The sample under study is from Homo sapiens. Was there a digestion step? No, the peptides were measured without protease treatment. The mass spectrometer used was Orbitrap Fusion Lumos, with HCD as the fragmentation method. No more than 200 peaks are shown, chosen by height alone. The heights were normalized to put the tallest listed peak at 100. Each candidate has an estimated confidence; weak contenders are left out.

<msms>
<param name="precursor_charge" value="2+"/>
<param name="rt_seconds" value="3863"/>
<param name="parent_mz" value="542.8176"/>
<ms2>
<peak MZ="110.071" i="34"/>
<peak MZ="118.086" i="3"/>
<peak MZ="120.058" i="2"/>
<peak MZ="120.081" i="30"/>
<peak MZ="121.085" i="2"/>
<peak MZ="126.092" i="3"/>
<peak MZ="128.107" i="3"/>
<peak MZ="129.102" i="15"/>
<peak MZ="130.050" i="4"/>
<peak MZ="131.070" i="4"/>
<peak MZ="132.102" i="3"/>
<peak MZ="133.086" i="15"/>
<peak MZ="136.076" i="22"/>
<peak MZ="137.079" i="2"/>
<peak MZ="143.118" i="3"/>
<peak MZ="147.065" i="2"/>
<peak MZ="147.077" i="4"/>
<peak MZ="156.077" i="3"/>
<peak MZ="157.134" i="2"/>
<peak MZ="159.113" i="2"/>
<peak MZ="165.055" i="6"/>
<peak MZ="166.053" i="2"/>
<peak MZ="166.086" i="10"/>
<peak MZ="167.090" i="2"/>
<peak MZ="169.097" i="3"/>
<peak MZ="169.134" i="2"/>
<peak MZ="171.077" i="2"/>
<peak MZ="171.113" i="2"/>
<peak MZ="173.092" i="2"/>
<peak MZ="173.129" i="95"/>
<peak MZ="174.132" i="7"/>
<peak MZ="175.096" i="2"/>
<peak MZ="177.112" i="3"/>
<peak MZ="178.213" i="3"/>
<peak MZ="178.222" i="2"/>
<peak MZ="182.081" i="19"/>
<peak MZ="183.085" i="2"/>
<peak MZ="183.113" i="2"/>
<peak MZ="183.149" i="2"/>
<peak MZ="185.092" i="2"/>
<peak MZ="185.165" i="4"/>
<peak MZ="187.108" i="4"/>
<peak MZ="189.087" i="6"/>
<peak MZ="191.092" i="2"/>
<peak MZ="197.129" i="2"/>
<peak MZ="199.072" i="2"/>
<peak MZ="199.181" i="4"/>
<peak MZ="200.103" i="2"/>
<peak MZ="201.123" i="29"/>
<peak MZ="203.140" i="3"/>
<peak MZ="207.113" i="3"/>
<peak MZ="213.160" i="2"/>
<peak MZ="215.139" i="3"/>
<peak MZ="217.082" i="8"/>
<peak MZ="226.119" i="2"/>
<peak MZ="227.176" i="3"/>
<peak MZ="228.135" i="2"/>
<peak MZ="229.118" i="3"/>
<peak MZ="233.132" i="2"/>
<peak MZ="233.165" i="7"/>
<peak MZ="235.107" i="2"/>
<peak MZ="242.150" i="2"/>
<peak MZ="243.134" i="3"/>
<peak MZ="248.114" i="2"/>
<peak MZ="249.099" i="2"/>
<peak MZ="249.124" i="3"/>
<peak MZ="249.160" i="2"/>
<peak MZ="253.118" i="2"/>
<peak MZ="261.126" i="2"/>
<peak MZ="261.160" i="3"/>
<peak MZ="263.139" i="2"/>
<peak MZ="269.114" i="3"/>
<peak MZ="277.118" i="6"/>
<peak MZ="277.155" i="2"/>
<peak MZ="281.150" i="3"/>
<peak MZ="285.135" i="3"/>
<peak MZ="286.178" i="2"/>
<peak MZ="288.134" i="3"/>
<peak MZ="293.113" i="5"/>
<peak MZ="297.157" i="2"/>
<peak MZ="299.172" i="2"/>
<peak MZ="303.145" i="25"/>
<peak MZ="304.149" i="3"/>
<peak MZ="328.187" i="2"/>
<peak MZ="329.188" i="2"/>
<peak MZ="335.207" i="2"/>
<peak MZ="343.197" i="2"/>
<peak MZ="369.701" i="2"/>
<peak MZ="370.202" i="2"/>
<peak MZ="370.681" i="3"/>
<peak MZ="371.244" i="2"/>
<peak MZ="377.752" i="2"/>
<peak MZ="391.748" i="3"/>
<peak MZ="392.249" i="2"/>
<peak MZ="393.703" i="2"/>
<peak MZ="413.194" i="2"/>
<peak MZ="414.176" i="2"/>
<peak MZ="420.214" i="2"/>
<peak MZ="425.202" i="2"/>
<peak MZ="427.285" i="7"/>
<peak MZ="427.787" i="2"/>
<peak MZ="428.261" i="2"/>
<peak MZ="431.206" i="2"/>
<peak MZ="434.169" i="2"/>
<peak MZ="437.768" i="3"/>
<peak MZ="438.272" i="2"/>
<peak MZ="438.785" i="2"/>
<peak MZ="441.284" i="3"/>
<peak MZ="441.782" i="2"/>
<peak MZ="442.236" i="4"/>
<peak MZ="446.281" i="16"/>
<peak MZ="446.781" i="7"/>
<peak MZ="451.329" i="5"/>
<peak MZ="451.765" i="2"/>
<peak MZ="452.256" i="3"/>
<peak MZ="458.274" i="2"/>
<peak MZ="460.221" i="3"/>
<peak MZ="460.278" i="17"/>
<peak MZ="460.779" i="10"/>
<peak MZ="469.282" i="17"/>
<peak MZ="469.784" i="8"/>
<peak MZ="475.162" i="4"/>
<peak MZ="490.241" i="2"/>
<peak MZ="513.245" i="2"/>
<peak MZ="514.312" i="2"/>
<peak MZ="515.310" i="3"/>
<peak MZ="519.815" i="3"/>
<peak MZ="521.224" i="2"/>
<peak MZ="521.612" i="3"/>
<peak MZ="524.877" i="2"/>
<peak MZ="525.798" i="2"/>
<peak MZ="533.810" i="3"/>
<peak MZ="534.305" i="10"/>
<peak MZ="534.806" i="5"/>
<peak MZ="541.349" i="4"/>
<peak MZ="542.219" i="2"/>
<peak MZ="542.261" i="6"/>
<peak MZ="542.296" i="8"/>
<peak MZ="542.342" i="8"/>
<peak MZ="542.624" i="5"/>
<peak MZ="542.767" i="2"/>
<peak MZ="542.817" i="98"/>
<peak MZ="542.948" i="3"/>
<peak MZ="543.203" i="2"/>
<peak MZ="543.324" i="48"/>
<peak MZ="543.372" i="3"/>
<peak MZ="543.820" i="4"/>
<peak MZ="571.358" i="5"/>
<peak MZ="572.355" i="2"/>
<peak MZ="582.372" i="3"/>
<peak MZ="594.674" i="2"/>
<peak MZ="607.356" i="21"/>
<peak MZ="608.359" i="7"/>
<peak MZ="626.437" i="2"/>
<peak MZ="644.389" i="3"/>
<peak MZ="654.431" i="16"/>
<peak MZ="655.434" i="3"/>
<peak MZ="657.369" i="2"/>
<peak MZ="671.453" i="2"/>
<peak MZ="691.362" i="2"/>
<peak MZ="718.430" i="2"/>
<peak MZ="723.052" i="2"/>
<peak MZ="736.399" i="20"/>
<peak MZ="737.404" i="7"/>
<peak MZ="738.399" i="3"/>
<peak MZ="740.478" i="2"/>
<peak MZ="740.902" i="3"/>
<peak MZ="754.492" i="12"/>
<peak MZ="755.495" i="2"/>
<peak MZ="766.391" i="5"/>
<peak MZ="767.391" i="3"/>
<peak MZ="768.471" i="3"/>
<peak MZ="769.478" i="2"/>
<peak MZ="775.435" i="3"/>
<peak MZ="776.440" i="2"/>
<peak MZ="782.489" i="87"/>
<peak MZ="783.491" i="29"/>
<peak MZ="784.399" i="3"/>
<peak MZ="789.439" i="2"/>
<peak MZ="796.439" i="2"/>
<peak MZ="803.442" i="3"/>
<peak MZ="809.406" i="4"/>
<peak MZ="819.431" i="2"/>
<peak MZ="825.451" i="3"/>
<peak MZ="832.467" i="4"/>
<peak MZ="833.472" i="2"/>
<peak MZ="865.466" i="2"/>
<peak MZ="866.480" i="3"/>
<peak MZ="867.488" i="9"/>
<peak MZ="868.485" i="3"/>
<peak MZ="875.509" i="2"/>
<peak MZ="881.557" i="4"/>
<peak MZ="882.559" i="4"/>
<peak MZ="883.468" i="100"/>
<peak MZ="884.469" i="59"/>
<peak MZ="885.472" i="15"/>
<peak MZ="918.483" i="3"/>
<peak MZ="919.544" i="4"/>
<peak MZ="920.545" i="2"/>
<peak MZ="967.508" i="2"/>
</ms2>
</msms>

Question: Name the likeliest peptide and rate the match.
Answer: SLARILQHF
Reliability: fairly high
Other possibilities: none close

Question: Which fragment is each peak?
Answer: 110.071 is immonium H, 120.081 is immonium F, 121.085 is immonium F isotope, 166.086 is y1, 167.090 is y1 isotope, 173.129 is a2, 174.132 is a2 isotope, 183.113 is b2-H2O, 199.181 is internal IL-CO, 201.123 is b2, 227.176 is internal IL, 242.150 is internal LQ, 285.135 is y2-H2O, 303.145 is y2, 304.149 is y2 isotope, 391.748 is b7++, 392.249 is b7++ isotope, 413.194 is y3-H2O, 414.176 is y3-NH3, 428.261 is b4, 431.206 is y3, 451.765 is b8-NH3++, 460.278 is b8++, 460.779 is b8++ isotope, 533.810 is precursor-H2O++, 534.305 is precursor-NH3++, 534.806 is precursor-NH3++ isotope, 542.817 is precursor++, 543.324 is precursor++ isotope, 626.437 is a6, 654.431 is b6, 655.434 is b6 isotope, 657.369 is y5, 754.492 is a7, 755.495 is a7 isotope, 782.489 is b7, 783.491 is b7 isotope, 867.488 is y7-NH3, 868.485 is y7-NH3 isotope, 919.544 is b8, 920.545 is b8 isotope

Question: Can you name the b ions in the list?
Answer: b2, b4, b6, b7 and b8.

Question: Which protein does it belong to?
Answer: Glutamine amidotransferase-like class 1 domain-containing protein 1 (GATD1, Q8NB37), residues 106 to 114.

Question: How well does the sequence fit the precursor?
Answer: The error is +1.6 ppm, given a calculated m/z of 542.8167.

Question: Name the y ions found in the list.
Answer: y1, y2, y3 and y5.